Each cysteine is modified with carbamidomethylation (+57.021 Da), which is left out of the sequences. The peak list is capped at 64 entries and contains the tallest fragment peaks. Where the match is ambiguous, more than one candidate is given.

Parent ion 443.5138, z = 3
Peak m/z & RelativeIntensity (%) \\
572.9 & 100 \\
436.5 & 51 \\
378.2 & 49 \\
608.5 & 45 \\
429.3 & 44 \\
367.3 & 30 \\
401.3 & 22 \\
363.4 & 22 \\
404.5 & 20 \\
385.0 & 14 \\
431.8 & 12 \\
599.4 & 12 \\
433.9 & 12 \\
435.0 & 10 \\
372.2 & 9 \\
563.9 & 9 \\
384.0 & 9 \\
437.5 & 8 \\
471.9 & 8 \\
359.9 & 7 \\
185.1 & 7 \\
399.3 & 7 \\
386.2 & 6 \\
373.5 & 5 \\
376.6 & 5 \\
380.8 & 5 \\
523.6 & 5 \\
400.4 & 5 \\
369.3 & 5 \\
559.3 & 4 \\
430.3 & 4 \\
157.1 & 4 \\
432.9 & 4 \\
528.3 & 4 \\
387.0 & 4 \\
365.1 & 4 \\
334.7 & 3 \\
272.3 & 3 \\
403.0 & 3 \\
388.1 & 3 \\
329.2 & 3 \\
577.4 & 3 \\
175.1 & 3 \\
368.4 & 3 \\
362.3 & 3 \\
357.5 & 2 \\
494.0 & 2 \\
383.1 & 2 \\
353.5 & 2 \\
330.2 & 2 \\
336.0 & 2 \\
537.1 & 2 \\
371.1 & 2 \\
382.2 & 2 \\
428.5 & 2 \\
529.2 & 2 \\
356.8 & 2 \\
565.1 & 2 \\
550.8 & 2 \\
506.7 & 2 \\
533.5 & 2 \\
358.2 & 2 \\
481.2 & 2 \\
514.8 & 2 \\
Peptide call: NST[Phospho]ASM[Oxidation]HTEVR
Confidence: about even, 40%
Other contenders: NS[Phospho]TASM[Oxidation]HTEVR - less likely, 20%; NSTASM[Oxidation]HT[Phospho]EVR - less likely, 20%; NSTAS[Phospho]M[Oxidation]HTEVR - less likely, 15%
Annotated peaks (top candidate): 175.1 y(1); 383.1 b(3); 429.3 y(7)-H2O 2+

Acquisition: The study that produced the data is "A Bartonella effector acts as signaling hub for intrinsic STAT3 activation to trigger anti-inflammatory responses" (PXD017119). Sample species: Mus musculus. Sample details: strain: JAWS II; extract: TiO2 phosphopeptide enrichment. Run on LTQ Orbitrap Elite. MS2 resolution: low (0.5 m/z tolerance).